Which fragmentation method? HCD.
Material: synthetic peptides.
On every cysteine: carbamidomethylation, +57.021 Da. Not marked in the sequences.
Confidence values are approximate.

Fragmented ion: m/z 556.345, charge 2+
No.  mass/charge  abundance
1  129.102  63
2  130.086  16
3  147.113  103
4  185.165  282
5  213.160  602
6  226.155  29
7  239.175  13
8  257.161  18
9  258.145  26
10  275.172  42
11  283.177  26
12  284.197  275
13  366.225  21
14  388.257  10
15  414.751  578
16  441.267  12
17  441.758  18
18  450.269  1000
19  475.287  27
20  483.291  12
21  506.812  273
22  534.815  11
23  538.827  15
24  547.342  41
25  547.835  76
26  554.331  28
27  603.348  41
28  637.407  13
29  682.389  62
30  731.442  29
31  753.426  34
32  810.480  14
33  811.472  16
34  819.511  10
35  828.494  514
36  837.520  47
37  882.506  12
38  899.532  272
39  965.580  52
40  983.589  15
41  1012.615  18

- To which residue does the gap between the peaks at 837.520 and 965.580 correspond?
  Delta = 128.060; match: glutamine (Q) (residue mass 128.059).

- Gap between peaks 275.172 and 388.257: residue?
  For a gap of 113.085, the match is leucine or isoleucine (L/I), with residue mass 113.084.

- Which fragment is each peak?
  y1+ +K at 147.113; y2+ +Q at 275.172; y3+ +L at 388.257; y4+ +S at 475.287; y5+ +Q at 603.348; y6+ +K at 731.442; y6++ at 366.225; y7+ +P at 828.494; y7++ at 414.751; y8+ +A at 899.532; y8++ at 450.269; y9+ +L at 1012.615; y9++ at 506.812; b2+ +VL at 213.160; b3+ +A at 284.197; b6+ +PKQ at 637.407; b8+ +SL at 837.520; b9+ +Q at 965.580; b9++ at 483.291; y1-H2O+ at 129.102; y1-NH3+ at 130.086; y2-H2O+ at 257.161; y2-NH3+ at 258.145; y7-H2O+ at 810.480; y7-NH3+ at 811.472; y8-NH3+ at 882.506; y8-H2O++ at 441.267; y8-NH3++ at 441.758; b8-H2O+ at 819.511; a2+ at 185.165; precursor-H2O++ at 547.342; precursor-NH3++ at 547.835; int. PK at 226.155; int. PKQSL at 554.331; int. PKQSLQ at 682.389

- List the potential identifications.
  VLAPKQSLQK
Reliability: 0.99

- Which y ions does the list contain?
  y1, y2, y3, y4, y5, y6, y7, y8 and y9.

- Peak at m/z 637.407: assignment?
  m/z 637.407 is due to b6+, that is, the first 6 residues (VLAPKQ), charge 1+.

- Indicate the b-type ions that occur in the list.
  b2, b3, b6, b8 and b9.